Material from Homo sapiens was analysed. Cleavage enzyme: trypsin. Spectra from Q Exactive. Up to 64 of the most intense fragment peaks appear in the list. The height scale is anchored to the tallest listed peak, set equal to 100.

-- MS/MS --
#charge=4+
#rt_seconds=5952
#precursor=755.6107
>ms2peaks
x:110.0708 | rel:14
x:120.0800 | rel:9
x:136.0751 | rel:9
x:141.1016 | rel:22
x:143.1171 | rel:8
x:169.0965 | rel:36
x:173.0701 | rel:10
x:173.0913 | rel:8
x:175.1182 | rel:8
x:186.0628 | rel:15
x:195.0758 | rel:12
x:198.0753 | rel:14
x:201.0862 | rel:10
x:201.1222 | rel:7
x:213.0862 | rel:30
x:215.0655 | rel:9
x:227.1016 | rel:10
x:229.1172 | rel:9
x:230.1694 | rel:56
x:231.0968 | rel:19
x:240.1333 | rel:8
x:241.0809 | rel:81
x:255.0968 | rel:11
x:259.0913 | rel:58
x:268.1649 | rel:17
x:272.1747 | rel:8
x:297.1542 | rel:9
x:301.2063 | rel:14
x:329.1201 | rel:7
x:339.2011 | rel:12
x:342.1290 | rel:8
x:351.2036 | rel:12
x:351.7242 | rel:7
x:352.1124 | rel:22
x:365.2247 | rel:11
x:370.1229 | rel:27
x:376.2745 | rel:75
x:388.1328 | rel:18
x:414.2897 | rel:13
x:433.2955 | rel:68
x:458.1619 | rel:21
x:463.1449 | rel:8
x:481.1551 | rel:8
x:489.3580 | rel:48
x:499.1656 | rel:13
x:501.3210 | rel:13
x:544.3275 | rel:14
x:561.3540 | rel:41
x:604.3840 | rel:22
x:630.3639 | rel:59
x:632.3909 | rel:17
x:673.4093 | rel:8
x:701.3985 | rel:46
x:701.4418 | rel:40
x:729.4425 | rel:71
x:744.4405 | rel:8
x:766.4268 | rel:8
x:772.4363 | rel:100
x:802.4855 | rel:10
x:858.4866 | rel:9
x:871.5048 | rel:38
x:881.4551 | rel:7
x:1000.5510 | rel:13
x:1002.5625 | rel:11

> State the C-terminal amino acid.
Lysine (K).

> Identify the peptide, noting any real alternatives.
(tmt)-ALSQ(deam)AAVEEEEEEEEEEEPAQGK(tmt)
Probability correct: 99%

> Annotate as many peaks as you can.
141.10 PA-CO internal, 169.10 PA internal, 173.09 Q(deam)A-CO internal, 201.09 Q(deam)A internal, 201.12 LS internal, 227.10 EP internal, 229.12 VE internal, 230.17 tag ion, 231.10 EE-CO internal, 241.08 EE-H2O internal, 259.09 EE internal, 297.15 PAQ internal, 301.21 b1+, 365.22 y5++, 370.12 EEE-H2O internal, 376.27 y1+, 388.13 EEE internal, 414.29 b2+, 433.30 y2+, 501.32 b3+, 544.33 y3-NH3+, 561.35 y3+, 630.36 b4+, 632.39 y4+, 673.41 a5+, 701.40 b5+, 729.44 y5+, 744.44 a6+, 772.44 b6+, 858.49 y6+, 871.50 b7+, 1000.55 b8+

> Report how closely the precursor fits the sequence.
+1.8 ppm, based on a calculated m/z of 755.6093.

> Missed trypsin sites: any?
It has none.

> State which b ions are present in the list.
b1, b2, b3, b4, b5, b6, b7 and b8.

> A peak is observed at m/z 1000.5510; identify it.
It is b8+ at m/z 1000.5510: the first 8 residues (ALSQAAVE), charge 1+.